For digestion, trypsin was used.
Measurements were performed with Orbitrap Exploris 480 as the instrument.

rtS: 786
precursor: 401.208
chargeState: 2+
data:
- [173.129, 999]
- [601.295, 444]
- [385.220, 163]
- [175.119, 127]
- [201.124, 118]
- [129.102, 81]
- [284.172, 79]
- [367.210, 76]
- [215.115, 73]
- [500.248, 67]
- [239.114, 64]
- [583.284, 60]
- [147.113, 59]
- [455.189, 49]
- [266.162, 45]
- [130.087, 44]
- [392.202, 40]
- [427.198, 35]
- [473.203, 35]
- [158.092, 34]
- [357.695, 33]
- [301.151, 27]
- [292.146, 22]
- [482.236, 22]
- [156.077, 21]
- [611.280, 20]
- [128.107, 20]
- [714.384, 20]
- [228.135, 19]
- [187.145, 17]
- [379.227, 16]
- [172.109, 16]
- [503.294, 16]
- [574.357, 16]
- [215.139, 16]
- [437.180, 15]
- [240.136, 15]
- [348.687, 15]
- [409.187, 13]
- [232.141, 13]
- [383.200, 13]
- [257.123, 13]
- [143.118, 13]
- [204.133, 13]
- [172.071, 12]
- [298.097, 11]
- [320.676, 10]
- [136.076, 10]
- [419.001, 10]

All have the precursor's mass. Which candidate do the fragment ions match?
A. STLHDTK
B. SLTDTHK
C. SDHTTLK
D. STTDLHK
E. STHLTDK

Answer B: SLTDTHK. Matches among the b and y ions: 4 for A, 9 for B, 3 for C, 4 for D and 3 for E.

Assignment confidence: 99%
What each peak is:
- y1+ +K, 147.113
- y2+ +H, 284.172
- y3+ +T, 385.220
- y4+ +D, 500.248
- y5+ +T, 601.295
- y5++, 301.151
- y6+ +L, 714.384
- y6++, 357.695
- b2+ +SL, 201.124
- y1-H2O+, 129.102
- y1-NH3+, 130.087
- y2-H2O+, 266.162
- y3-H2O+, 367.210
- y4-H2O+, 482.236
- y5-H2O+, 583.284
- y5-H2O++, 292.146
- y6-H2O++, 348.687
- a2+, 173.129
- parent-H2O++, 392.202
- int(LT-CO), 187.145
- int(LT), 215.139
- int(TH), 239.114
- int(TDTH), 455.189